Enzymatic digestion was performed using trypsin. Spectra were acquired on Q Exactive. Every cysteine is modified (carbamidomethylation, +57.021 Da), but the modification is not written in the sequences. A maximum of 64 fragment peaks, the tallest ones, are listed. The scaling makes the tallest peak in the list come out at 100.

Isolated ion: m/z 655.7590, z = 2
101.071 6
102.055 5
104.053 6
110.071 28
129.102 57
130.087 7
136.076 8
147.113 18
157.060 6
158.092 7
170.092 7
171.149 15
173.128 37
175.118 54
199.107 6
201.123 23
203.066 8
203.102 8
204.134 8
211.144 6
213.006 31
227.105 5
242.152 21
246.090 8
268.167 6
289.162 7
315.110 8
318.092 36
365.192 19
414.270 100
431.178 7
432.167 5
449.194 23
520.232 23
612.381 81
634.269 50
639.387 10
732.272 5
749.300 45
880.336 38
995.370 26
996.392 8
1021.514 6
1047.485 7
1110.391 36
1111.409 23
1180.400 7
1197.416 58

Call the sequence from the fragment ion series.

The precursor's neutral mass is 1309.503 Da, given m/z 655.7590 and charge 2+.

y ladder, starting at 19.018 for water plus a proton, read from the C-terminus:
y1 175.118: +156.100 = R
y2 289.162: +114.044 = N
y3 449.194: +160.032 = C(+57.02)
y4 520.232: +71.038 = A
y5 634.269: +114.037 = N
y6 749.300: +115.031 = D
y7 880.336: +131.036 = M
y8 995.370: +115.034 = D
y9 1110.391: +115.021 = D
y10 1197.416: +87.025 = S
From: last y ion; to: whole peptide (MH+); difference: 113.09 = L/I

From a start of one proton (1.007), the b ions read from the N-terminal end:
b2 201.123: +200.116 = a mass that would fit L/I + S, or T + V
b4 431.178: +230.055 = perhaps D + D

Matched peptide: ISDDMDNACNR. Calculated mass: 1309.503 Da. The ladders do not distinguish L from I.

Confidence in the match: 0.99
Explained peaks: 175.118 y1; 289.162 y2; 449.194 y3; 520.232 y4; 634.269 y5; 749.300 y6; 880.336 y7; 995.370 y8; 1110.391 y9; 1197.416 y10; 201.123 b2; 431.178 b4; 158.092 y1-NH3; 432.167 y3-NH3; 732.272 y6-NH3; 1180.400 y10-NH3; 173.128 a2; 203.066 internal-SD; 318.092 internal-SDD; 104.053 immonium M